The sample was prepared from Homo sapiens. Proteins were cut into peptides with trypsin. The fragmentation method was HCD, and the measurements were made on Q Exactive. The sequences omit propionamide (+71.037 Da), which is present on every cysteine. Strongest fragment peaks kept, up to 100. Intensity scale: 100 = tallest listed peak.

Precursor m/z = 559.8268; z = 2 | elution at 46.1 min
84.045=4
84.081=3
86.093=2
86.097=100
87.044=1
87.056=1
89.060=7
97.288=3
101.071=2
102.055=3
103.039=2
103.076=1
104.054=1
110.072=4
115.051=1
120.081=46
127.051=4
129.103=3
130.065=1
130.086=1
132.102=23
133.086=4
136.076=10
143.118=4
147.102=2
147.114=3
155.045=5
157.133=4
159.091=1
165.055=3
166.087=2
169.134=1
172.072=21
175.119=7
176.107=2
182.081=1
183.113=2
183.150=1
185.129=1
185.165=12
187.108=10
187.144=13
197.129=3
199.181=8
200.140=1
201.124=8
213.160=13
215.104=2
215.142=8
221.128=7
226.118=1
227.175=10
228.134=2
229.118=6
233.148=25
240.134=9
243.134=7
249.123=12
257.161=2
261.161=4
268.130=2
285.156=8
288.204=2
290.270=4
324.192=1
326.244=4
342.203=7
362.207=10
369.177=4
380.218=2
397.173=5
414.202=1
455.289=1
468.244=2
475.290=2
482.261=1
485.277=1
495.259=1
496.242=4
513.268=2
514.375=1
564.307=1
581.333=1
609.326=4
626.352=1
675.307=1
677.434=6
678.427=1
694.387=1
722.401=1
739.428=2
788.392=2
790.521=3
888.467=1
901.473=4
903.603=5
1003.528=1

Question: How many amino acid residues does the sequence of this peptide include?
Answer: 10 residues.

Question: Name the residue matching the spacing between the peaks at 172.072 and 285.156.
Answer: A residue mass of 113.084, that of leucine or isoleucine (L/I), matches the observed gap of 113.084.

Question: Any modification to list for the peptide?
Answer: No modifications to list.

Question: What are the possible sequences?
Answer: GNLEVLLFTI
P(correct): 98%

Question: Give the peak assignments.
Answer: y1 at 132.102; y2 at 233.148; y3 at 380.218; b2 at 172.072; b3 at 285.156; b4 at 414.202; b5 at 513.268; b6 at 626.352; b7 at 739.428; y2-H2O at 215.142; y3-H2O at 362.207; y4-H2O at 475.290; b2-NH3 at 155.045; b3-NH3 at 268.130; b4-NH3 at 397.173; b5-H2O at 495.259; b5-NH3 at 496.242; b6-NH3 at 609.326; b7-NH3 at 722.401; a3 at 257.161; VL-CO internal at 185.165; LL-CO internal at 199.181; NL-CO internal at 200.140; EV-CO internal at 201.124; VL internal at 213.160; FT-CO internal at 221.128; LL internal at 227.175; NL internal at 228.134; EV internal at 229.118; LE internal at 243.134; FT internal at 249.123; LF internal at 261.161; LEV-H2O internal at 324.192; VLL internal at 326.244; LEV internal at 342.203; LEVL internal at 455.289; immonium E-H2O at 84.045; immonium L/I at 86.097; immonium N at 87.056; immonium E at 102.055; immonium F at 120.081

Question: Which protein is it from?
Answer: Spectrin beta chain, erythrocytic (SPTB, P11277), residues 360 to 369; the same sequence is also encoded elsewhere (other genes: 2).

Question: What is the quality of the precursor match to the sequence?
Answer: The error is +0.7 ppm relative to the theoretical m/z of 559.8264.